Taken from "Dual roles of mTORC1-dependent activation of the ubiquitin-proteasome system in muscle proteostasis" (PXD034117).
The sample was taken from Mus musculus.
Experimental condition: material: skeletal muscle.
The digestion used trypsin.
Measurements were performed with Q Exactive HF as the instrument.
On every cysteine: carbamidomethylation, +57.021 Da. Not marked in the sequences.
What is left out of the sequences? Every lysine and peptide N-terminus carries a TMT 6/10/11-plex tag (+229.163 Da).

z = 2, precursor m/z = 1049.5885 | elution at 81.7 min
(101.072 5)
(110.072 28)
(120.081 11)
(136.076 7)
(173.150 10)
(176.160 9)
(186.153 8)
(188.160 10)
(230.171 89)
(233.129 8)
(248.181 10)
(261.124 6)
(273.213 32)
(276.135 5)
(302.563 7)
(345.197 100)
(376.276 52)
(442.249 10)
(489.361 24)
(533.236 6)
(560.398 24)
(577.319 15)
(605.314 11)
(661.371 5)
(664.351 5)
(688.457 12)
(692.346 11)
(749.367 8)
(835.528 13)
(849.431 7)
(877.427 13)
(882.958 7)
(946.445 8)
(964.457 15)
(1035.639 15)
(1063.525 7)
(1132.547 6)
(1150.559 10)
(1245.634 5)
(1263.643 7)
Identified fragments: 376.276 is y1 +K | 489.361 is y2 +L | 560.398 is y3 +A | 688.457 is y4 +Q | 835.528 is y5 +F | 1035.639 is y7 +SL | 345.197 is b1 +D | 442.249 is b2 +P | 605.314 is b3 +Y | 692.346 is b4 +S | 749.367 is b5 +G | 877.427 is b6 +Q | 964.457 is b7 +S | 1063.525 is b8 +V | 1150.559 is b9 +S | 1263.643 is b10 +L | 946.445 is b7-H2O | 1132.547 is b9-H2O | 1245.634 is b10-H2O | 577.319 is a3 | 664.351 is a4 | 849.431 is a6 | 233.129 is internal PY-CO | 261.124 is internal PY | 276.135 is internal FQ | 533.236 is internal PYSGQ | 101.072 is Q immonium | 120.081 is F immonium | 136.076 is Y immonium | 230.171 is whole tag
Call: DPYSGQSVSLFQALK, 0.99
Modified residues: only the fixed ones
Elemental formula: C90[13C]8H154N20[15N]2O28
Calculated monoisotopic mass: 2097.1512 Da
Error: +5.4 ppm
Organism: Mus musculus
Measured neutral mass: 2097.162 Da
Residues whose order the peaks leave open: none